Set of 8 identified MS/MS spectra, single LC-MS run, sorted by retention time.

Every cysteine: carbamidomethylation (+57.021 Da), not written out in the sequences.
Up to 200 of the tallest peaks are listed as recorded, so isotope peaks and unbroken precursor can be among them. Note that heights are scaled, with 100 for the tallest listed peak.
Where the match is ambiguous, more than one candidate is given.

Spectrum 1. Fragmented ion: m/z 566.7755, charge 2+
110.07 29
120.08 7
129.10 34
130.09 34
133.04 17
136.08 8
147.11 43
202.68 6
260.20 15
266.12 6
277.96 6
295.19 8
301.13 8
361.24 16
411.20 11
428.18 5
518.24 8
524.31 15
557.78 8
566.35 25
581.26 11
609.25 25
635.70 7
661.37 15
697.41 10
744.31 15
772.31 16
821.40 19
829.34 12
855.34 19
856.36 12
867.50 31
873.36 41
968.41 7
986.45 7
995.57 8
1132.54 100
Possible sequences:
1. (-17.03)-QSLCHYTLK (confidence 99%)
Modified residues: cyclisation to pyroglutamate on the N-terminus
Formula: C50H77N13O15S
Theoretical neutral mass: 1131.5383 Da
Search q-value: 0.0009
Ions assigned: Imm-H = 110.07, y1-18 = 129.10, y1-17 = 130.09, Imm-C(cam) = 133.04, Imm-Y = 136.08, y1 = 147.11, y2 = 260.20, HY internal = 301.13, y3 = 361.24, y6^2 = 411.20, b7-18^2 = 428.18, y4 = 524.31, parent-18^2 = 557.78, b5 = 609.25, y5 = 661.37, b6 = 772.31, y6 = 821.40, b7-18 = 855.34, b7 = 873.36, b8 = 986.45, parent = 1132.54

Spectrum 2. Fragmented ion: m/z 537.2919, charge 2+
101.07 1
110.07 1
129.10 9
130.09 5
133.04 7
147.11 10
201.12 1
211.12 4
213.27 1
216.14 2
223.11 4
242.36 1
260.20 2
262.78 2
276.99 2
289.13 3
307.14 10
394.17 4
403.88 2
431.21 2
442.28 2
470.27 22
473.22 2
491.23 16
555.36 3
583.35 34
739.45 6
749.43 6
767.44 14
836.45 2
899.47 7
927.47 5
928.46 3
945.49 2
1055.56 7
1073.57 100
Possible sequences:
1. ARIEIPSCK (confidence 99%)
Modified residues: only the fixed ones
Formula: C45H80N14O14S
Theoretical neutral mass: 1072.5699 Da
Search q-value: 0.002
Ions assigned: y1-18 = 129.10, y1-17 = 130.09, Imm-C(cam) = 133.04, y1 = 147.11, b2-17 = 211.12, y2-18 = 289.13, y2 = 307.14, y3 = 394.17, a4 = 442.28, b4 = 470.27, y4-18 = 473.22, y4 = 491.23, b5 = 583.35, a7 = 739.45, b7-18 = 749.43, b7 = 767.44, a8 = 899.47, b8 = 927.47, parent = 1073.57

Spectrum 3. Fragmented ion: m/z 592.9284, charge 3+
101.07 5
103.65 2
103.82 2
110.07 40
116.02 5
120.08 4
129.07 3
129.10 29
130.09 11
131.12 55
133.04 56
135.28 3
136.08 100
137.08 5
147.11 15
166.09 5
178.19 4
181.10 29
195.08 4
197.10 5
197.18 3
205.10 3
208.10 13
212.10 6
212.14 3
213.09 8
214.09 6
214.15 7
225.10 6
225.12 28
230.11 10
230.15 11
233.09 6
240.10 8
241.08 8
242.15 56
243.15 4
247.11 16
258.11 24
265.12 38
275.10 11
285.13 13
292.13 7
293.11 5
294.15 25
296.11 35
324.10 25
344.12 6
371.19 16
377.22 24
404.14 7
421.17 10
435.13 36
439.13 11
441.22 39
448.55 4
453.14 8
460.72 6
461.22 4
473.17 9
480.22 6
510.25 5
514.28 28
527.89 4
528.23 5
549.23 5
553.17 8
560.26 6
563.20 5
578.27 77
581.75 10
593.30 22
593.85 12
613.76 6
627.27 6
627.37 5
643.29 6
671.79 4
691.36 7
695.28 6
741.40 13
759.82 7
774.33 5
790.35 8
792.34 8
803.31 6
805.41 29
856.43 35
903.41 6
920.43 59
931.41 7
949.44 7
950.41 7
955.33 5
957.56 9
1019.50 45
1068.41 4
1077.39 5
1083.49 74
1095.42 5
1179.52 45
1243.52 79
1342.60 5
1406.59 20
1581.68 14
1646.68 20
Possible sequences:
1. IQEYCYDNIHFM(+15.99)K (confidence 99%)
Modified residues: oxidation on M12
Formula: C79H113N19O24S2
Theoretical neutral mass: 1775.7647 Da
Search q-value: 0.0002
Ions assigned: Imm-Q = 101.07, Imm-H = 110.07, Imm-F = 120.08, y1-18 = 129.10, y1-17 = 130.09, Imm-C(cam) = 133.04, Imm-Y = 136.08, Imm-Y+i = 137.08, y1 = 147.11, a2 = 214.15, b2-17 = 225.12, QE-28 internal = 230.11, y2-64 = 230.15, QE-18 internal = 240.10, b2 = 242.15, b2+i = 243.15, QE internal = 258.11, EY-28 internal = 265.12, EY-18 internal = 275.10, HF internal = 285.13, EY internal = 293.11, y2 = 294.15, YC-28 internal = 296.11, YC internal = 324.10, b3 = 371.19, y3-64 = 377.22, QEY internal = 421.17, EYC-18 internal = 435.13, CYD internal = 439.13, y3 = 441.22, EYC internal = 453.14, y7^2 = 460.72, DNIH internal = 480.22, y4-64 = 514.28, CYDN internal = 553.17, y4-18 = 560.26, y4 = 578.27, y9-17^2 = 613.76, y5 = 691.36, y10-17^2 = 695.28, y6-64 = 741.40, y11-17^2 = 759.82, y6 = 805.41, y7-64 = 856.43, y7-17 = 903.41, y7 = 920.43, b8-18 = 1068.41, y8 = 1083.49, y9-64 = 1179.52, y9 = 1243.52, y10 = 1406.59, y12-17 = 1646.68

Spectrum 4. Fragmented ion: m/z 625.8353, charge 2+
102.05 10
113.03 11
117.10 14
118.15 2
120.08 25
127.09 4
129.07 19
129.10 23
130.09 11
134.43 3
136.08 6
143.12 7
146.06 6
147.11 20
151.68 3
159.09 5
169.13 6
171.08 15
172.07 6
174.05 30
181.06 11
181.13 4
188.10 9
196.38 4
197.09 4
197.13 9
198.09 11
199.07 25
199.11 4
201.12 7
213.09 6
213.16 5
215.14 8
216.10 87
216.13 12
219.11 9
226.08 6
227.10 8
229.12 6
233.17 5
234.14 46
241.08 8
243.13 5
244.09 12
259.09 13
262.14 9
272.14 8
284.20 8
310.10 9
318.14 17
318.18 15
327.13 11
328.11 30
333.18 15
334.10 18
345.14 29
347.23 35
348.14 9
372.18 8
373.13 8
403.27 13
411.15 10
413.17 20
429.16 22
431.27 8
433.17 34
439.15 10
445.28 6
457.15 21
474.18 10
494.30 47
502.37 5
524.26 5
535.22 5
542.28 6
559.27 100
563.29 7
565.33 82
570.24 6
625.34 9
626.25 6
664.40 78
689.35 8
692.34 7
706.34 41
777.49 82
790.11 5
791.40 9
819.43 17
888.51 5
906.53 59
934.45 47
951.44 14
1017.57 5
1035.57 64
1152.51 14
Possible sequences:
1. TNEELVAFLSK (confidence 99%)
Modified residues: none
Formula: C56H91N13O19
Theoretical neutral mass: 1249.6554 Da
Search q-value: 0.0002
Ions assigned: Imm-E = 102.05, Imm-F = 120.08, y1-18 = 129.10, y1-17 = 130.09, y1 = 147.11, a2 = 188.10, b2-18 = 198.09, b2-17 = 199.07, LS internal = 201.12, LV internal = 213.16, EL-28 internal = 215.14, b2 = 216.10, y2-18 = 216.13, AF internal = 219.11, NE-18 internal = 226.08, y2 = 234.14, EE-18 internal = 241.08, EL internal = 243.13, NE internal = 244.09, EE internal = 259.09, LVA internal = 284.20, VAF internal = 318.18, b3-18 = 327.13, b3-17 = 328.11, b3 = 345.14, y3 = 347.23, EEL internal = 372.18, NEE internal = 373.13, LVAF internal = 431.27, b4-17 = 457.15, b4 = 474.18, y4 = 494.30, y5 = 565.33, b5-17 = 570.24, y6 = 664.40, y7 = 777.49, y8-18 = 888.51, y8 = 906.53, y9 = 1035.57

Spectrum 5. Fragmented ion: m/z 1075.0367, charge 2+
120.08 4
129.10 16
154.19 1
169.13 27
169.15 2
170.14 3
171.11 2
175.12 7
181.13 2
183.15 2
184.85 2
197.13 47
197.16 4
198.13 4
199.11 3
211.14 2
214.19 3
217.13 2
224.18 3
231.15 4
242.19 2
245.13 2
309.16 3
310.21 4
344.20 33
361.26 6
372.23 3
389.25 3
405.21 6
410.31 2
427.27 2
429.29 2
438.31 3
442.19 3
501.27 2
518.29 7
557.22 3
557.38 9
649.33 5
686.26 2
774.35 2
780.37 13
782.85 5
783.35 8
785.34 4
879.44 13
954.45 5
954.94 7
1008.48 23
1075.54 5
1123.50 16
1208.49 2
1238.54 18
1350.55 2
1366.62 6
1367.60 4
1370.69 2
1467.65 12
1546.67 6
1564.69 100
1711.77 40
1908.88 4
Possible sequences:
1. KLPVFPTQDDEVMMLTER (confidence 99%)
Modified residues: none
Formula: C94H153N23O30S2
Theoretical neutral mass: 2148.0595 Da
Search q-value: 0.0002
Ions assigned: Imm-F = 120.08, PV-28 internal = 169.13, PV-28 internal+i = 170.14, PT-28 internal = 171.11, y1 = 175.12, LP-28 internal = 183.15, PV internal = 197.13, PV internal+i = 198.13, PT internal = 199.11, LP internal = 211.14, a2 = 214.19, FP-28 internal = 217.13, b2-18 = 224.18, b2 = 242.19, FP internal = 245.13, LPV internal = 310.21, PVF internal = 344.20, y3 = 405.21, a4 = 410.31, b4 = 438.31, PTQD internal = 442.19, y4 = 518.29, PTQDD internal = 557.22, y5 = 649.33, PTQDDE internal = 686.26, y13-17^2 = 774.35, y6 = 780.37, y13^2 = 782.85, y7 = 879.44, y16^2 = 954.45, y8 = 1008.48, y9 = 1123.50, y10 = 1238.54, y12 = 1467.65, y13-18 = 1546.67, y13 = 1564.69, y14 = 1711.77

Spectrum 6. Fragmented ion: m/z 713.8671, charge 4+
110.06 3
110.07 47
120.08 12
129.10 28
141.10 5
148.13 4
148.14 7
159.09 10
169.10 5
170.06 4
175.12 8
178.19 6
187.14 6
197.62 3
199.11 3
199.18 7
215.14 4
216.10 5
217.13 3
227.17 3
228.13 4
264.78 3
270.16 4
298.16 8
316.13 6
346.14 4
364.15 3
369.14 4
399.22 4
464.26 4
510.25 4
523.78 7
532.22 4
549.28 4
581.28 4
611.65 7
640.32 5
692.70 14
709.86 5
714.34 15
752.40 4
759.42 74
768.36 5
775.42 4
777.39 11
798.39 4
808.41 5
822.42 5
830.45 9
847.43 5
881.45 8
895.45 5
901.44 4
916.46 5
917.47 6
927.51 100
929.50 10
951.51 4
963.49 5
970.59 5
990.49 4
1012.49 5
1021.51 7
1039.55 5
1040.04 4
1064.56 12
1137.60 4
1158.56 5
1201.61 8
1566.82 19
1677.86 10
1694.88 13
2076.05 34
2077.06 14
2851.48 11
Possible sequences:
1. KWEFSVPFHQALNGFHPAPLCTIR (confidence 90%)
Modified residues: only the fixed ones
Formula: C134H194N36O32S
Theoretical neutral mass: 2851.4381 Da
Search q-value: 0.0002
Ions assigned: Imm-H = 110.07, Imm-F = 120.08, PA-28 internal = 141.10, Imm-W = 159.09, PA internal = 169.10, y1 = 175.12, TI-28 internal = 187.14, TI internal = 215.14, LN internal = 228.13, b2-17 = 298.16, WE internal = 316.13, EFS-18 internal = 346.14, EFS internal = 364.15, y8^2 = 464.26, PFHQ internal = 510.25, y9-18^2 = 523.78, y4 = 549.28, PFHQA internal = 581.28, y18^3 = 692.70, y6 = 759.42, b6 = 777.39, y7 = 830.45, y16^2 = 916.46, y8 = 927.51, b16^2 = 963.49, b8 = 1021.51, y9 = 1064.56, b9 = 1158.56, y14 = 1566.82, y15-17 = 1677.86, y15 = 1694.88, y18 = 2076.05, y18+i = 2077.06

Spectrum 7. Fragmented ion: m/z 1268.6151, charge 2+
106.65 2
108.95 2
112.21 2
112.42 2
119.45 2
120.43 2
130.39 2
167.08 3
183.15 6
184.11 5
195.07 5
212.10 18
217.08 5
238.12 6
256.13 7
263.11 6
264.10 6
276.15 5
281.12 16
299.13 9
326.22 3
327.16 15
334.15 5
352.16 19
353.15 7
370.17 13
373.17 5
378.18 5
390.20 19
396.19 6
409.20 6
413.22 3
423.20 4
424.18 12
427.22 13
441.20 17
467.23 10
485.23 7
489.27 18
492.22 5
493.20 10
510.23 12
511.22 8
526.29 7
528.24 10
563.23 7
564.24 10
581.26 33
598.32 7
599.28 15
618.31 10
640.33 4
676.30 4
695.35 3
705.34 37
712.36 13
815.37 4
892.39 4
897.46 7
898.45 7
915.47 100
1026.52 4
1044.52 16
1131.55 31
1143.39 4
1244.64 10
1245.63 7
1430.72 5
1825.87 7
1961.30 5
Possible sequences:
1. NPSAASAISFCSVISEPISEVNEK (confidence 99%)
Modified residues: only the fixed ones
Formula: C108H174N28O40S
Theoretical neutral mass: 2535.2163 Da
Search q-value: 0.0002
Ions assigned: a2 = 184.11, b2-17 = 195.07, b2 = 212.10, SE internal = 217.08, PSA-18 internal = 238.12, PSA internal = 256.13, y2 = 276.15, b3-18 = 281.12, b3 = 299.13, PSAA internal = 327.16, b4-18 = 352.16, b4-17 = 353.15, b4 = 370.17, y3-17 = 373.17, y3 = 390.20, a5 = 413.22, b5-18 = 423.20, b5-17 = 424.18, ISEP internal = 427.22, b5 = 441.20, y4 = 489.27, b6-18 = 510.23, b6 = 528.24, b7-18 = 581.26, b7 = 599.28, y5 = 618.31, PISEVN internal = 640.33, y6 = 705.34, b8 = 712.36, y8-18 = 897.46, y8-17 = 898.45, y8 = 915.47, y9 = 1044.52, y10 = 1131.55, y11 = 1244.64, y13 = 1430.72

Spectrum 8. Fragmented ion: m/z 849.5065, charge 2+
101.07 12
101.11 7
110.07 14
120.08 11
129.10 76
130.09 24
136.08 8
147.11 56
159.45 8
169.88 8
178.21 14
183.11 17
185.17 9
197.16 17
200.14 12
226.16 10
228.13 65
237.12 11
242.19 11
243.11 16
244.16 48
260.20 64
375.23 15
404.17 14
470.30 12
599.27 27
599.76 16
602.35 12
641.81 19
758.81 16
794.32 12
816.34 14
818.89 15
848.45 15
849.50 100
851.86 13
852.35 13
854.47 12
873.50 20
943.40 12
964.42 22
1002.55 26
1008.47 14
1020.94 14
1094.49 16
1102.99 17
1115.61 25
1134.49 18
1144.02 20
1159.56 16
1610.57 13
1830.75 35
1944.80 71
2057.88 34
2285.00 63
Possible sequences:
1. KLLDLLEGLTGTSLPK (confidence 99%)
Modified residues: none
Formula: C77H136N18O24
Theoretical neutral mass: 1696.9975 Da
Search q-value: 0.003
Ions assigned: a1 = 101.11, y1-18 = 129.10, y1-17 = 130.09, y1 = 147.11, y2-18 = 226.16, b2 = 242.19, y2 = 244.16, b4 = 470.30, y6 = 602.35, parent^2 = 849.50, y9 = 873.50, y10 = 1002.55

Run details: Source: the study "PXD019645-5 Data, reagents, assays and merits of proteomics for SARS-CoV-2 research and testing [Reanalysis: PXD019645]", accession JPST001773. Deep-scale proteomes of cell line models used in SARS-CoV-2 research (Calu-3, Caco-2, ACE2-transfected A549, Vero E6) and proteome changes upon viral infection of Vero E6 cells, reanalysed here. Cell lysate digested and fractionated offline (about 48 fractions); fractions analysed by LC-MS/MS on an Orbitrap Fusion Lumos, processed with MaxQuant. Proteins were subjected to digestion with trypsin. Mass spectrometer: Orbitrap Fusion Lumos.